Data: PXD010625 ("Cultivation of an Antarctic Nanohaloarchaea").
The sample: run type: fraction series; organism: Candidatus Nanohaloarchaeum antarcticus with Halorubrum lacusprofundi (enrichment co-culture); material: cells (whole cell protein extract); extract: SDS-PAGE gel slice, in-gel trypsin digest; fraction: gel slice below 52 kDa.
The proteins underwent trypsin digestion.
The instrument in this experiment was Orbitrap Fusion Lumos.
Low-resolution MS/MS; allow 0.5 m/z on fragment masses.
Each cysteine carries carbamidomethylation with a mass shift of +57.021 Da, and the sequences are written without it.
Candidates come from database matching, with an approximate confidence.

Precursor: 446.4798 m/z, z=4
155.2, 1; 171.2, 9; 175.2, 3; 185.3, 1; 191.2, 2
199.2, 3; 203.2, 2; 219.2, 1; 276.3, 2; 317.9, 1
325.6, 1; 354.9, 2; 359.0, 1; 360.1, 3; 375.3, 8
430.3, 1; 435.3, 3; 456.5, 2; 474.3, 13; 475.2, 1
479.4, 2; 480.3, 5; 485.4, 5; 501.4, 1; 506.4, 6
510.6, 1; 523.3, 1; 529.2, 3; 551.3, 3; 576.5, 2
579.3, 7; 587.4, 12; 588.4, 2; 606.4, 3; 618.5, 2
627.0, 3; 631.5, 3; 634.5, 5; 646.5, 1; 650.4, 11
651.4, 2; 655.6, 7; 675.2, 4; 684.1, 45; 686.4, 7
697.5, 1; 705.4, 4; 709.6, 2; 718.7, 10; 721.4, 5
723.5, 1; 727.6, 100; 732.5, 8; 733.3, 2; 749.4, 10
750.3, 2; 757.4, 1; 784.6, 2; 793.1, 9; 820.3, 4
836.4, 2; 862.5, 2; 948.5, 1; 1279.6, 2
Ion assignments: 175.2 = y1 +R, 435.3 = y3 +FL, 506.4 = y4 +A, 634.5 = y5 +K, 749.4 = y6 +D, 375.3 = y6(2+), 576.5 = y9(2+) +MRD, 627.0 = y10(2+) +T, 655.6 = y11(2+) +G, 684.1 = y12(2+) +G, 727.6 = y13(2+) +S, 793.1 = y14(2+) +M, 199.2 = b2 +VV, 474.3 = b5 +MSG, 732.5 = y6-NH3, 718.7 = y13-H2O(2+), 171.2 = a2, 475.2 = b5 iso1, 733.3 = y6-NH3 iso1, 750.3 = y6 iso1
First choice: VVMSGGTMRDDKAFLR (99%)
Precursor error: -0.9 ppm
Matched intensity: 67%
Cleavages seen: 11 of 15
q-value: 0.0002
Precursor neutral mass: 1781.890 Da
Order not shown by the fragments: M8-D10, F14-L15